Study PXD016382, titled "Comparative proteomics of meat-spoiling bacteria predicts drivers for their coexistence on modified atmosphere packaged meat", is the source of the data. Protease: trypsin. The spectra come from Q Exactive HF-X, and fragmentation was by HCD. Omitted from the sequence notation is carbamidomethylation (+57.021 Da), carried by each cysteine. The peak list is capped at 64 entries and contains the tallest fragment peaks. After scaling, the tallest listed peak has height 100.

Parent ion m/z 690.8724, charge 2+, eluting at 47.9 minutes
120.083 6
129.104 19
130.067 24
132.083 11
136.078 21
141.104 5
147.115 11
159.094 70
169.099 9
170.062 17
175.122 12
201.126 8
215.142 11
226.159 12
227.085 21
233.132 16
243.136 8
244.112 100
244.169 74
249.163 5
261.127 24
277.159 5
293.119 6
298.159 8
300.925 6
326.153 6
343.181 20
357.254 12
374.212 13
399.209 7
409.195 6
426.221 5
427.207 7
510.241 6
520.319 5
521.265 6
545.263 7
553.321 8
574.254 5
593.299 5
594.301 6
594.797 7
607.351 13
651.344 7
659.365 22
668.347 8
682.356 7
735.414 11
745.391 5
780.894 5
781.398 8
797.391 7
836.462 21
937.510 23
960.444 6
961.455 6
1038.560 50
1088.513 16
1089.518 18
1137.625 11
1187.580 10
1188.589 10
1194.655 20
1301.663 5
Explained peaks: y1 +K at 147.115, y2 +P at 244.169, y3 +L at 357.254, y4 +Y at 520.319, y5 +S at 607.351, y6 +Q at 735.414, y7 +T at 836.462, y8 +T at 937.510, y9 +T at 1038.560, y10 +V at 1137.625, y11 +G at 1194.655, b2 +WG at 244.112, b3 +V at 343.181, y1-H2O at 129.104, y2-H2O at 226.159, b4-H2O at 426.221, parent-NH3^2 at 682.356, internal VT at 201.126, internal YL-CO at 249.163, internal YL at 277.159, internal YLP at 374.212, imm. Y at 136.078, imm. W at 159.094
Peptide: WGVTTTQSYLPK
Estimated confidence: high, 99%
Runners-up: none found
Chemical formula: C64H97N15O19; Theoretical neutral mass: 1379.7085 Da; Error: +15.7 ppm; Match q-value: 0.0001; Protein match: ATP-binding cassette domain-containing protein (RAK27_02555, A0AAW9JV58); Location: 378-389; Measured neutral mass: 1379.730 Da